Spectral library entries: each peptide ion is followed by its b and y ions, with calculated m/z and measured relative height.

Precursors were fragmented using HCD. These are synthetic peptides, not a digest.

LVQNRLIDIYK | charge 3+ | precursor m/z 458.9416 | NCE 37
```
147.113=100 = y1
310.176=93 = y2
952.557=36 = b8
581.833=24 = y9^2+
423.260=21 = y3
213.160=17 = b2
631.367=17 = y10^2+
538.287=14 = y4
611.362=9 = b5
517.803=7 = y8^2+
651.371=7 = y5
306.185=4 = b5^2+
764.455=3 = y6
```

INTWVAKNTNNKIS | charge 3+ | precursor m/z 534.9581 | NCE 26
```
688.370=100 = y12^2+
745.392=66 = y13^2+
544.807=52 = y10^2+
228.134=49 = b2
637.846=45 = y11^2+
495.272=24 = y9^2+
329.182=17 = b3
692.870=13 = b12^2+
106.050=12 = y1
790.405=7 = y7
459.754=6 = y8^2+
749.412=6 = b13^2+
219.134=5 = y2
461.272=4 = y4
575.315=4 = y5
676.362=4 = y6
685.367=4 = b6
989.537=4 = y9
347.229=3 = y3
628.823=3 = b11^2+
1088.606=3 = y10
515.261=2 = b4
614.330=2 = b5
918.500=2 = y8
407.235=1 = b7^2+
```

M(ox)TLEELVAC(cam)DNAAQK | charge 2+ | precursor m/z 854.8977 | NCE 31
```
877.383=100 = y8
249.090=83 = b2
976.452=59 = y9
806.346=39 = y7
362.174=34 = b3
1089.536=31 = y10
1218.578=25 = y11
1347.621=24 = y12
531.289=21 = y5
620.260=21 = b5
346.208=19 = y3
491.217=19 = b4
646.315=13 = y6
1460.705=12 = y13
733.344=10 = b6
275.171=9 = y2
417.246=9 = y4
147.113=8 = y1
832.412=5 = b7
674.314=3 = y12^2+
439.195=2 = y8^2+
903.449=2 = b8
```

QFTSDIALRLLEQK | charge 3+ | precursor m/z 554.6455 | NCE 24
```
693.901=100 = y12^2+
643.377=89 = y11^2+
599.861=43 = y10^2+
542.348=36 = y9^2+
485.806=22 = y8^2+
767.435=12 = y13^2+
275.171=8 = y2
276.134=8 = b2
450.287=5 = y7^2+
147.113=3 = y1
393.745=3 = y6^2+
404.214=2 = y3
517.298=2 = y4
630.382=2 = y5
758.412=2 = b13^2+
```

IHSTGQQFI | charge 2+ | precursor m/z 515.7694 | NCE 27
```
752.369=100 = b7
279.170=43 = y2
624.310=37 = b6
376.688=28 = b7^2+
899.437=26 = b8
132.102=21 = y1
312.659=20 = b6^2+
251.150=11 = b2
450.222=7 = b8^2+
496.251=7 = b5
338.182=5 = b3
439.230=4 = b4
407.229=2 = y3
```

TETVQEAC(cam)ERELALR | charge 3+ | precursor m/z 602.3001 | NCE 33
```
787.901=100 = y13^2+
687.843=71 = y11^2+
737.378=40 = y12^2+
231.098=29 = b2
623.814=28 = y10^2+
559.293=21 = y9^2+
175.119=12 = y1
332.145=9 = b3
852.423=6 = y14^2+
523.774=5 = y8^2+
379.238=4 = y6^2+
472.324=4 = y4
359.240=2 = y3
443.759=2 = y7^2+
601.367=2 = y5
288.203=1 = y2
```

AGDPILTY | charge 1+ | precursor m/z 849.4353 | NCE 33
```
454.230=100 = b5
341.146=81 = b4
567.314=73 = b6
668.361=30 = b7
244.093=27 = b3
606.350=20 = y5
283.129=12 = y2
396.213=7 = y3
182.081=4 = y1
129.066=2 = b2
```

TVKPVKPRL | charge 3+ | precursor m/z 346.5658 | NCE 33
```
385.256=100 = y3
709.472=64 = y6
355.240=38 = y6^2+
513.351=31 = y4
612.419=21 = y5
419.287=13 = y7^2+
193.132=6 = y3^2+
288.203=5 = y2
201.123=4 = b2
426.271=3 = b4
525.340=2 = b5
```

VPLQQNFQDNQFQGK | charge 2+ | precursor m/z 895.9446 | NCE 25
```
846.410=100 = y14^2+
204.134=50 = y2
332.193=38 = y3
479.261=38 = y4
721.363=38 = y6
197.128=25 = b2
438.271=25 = b4
566.330=25 = b5
836.390=25 = y7
964.448=25 = y8
1225.560=25 = y10
1353.618=25 = y11
310.213=12 = b3
680.373=12 = b6
741.342=12 = y12^2+
1070.526=12 = b9
1111.517=12 = y9
```

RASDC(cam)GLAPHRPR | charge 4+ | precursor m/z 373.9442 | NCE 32
```
331.696=100 = y5^2+
452.267=100 = y8^2+
367.214=87 = y6^2+
430.204=82 = b4
423.756=37 = y7^2+
315.178=25 = b3
647.257=21 = b6
272.172=20 = y2
283.169=18 = y4^2+
228.146=14 = b2
662.385=13 = y5
175.119=11 = y1
532.283=10 = y9^2+
565.332=8 = y4
428.273=5 = y3
590.235=4 = b5
221.466=3 = y5^3+
733.422=2 = y6
760.341=2 = b7
```

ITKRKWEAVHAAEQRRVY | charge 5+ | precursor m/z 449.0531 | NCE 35
```
565.297=100 = y9^2+
496.767=80 = y8^2+
361.209=47 = y5^2+
182.081=44 = y1
377.200=36 = y9^3+
650.349=35 = y11^2+
614.831=24 = y10^2+
461.249=23 = y7^2+
440.923=16 = b11^3+
714.871=15 = y12^2+
507.298=6 = b8^2+
676.373=6 = y16^3+
410.223=5 = y10^3+
425.730=5 = y6^2+
433.902=5 = y11^3+
633.675=5 = y15^3+
215.139=4 = b2
437.251=4 = y3
625.362=4 = b10^2+
660.880=3 = b11^2+
807.910=2 = y13^2+
```

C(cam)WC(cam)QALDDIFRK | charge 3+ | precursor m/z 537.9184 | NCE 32
```
793.420=100 = y6
633.319=54 = y10^2+
678.393=46 = y5
563.366=39 = y4
450.282=38 = y3
706.244=33 = b5
906.504=33 = y7
977.541=33 = y8
635.206=30 = b4
347.117=25 = b2
507.148=18 = b3
397.214=13 = y6^2+
339.700=11 = y5^2+
489.274=11 = y8^2+
147.113=9 = y1
282.187=9 = y4^2+
453.756=9 = y7^2+
726.359=8 = y11^2+
553.304=7 = y9^2+
303.214=6 = y2
1105.600=2 = y9
```